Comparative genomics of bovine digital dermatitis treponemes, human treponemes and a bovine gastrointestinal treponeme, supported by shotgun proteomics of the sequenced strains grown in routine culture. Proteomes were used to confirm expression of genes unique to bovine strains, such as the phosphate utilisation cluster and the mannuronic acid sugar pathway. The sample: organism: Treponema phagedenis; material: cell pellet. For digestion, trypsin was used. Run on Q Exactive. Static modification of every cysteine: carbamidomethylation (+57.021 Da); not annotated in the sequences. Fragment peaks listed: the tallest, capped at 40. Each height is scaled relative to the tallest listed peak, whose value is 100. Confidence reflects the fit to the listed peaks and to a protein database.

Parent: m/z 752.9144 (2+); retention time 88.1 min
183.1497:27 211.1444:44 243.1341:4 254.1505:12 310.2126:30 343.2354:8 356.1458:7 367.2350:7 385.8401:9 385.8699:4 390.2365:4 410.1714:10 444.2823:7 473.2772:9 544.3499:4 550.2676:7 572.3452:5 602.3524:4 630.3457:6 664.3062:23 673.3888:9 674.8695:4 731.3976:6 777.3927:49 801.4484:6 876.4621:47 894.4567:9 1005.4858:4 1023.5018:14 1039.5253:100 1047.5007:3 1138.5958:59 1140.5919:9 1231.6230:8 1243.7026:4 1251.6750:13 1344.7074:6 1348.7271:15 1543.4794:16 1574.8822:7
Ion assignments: [(390.2365, "y4"), (550.2676, "y5"), (664.3062, "y6"), (777.3927, "y7"), (876.4621, "y8"), (1039.5253, "y9"), (1138.5958, "y10"), (1251.6750, "y11"), (1348.7271, "y12"), (674.8695, "y12++"), (254.1505, "b2"), (367.2350, "b3"), (183.1497, "internal PL-CO"), (211.1444, "internal PL"), (310.2126, "internal PLV"), (473.2772, "internal PLVY"), (572.3452, "internal PLVYV")]
Top candidate: [Carbamyl]-IPLVYVLNCSGVK, fair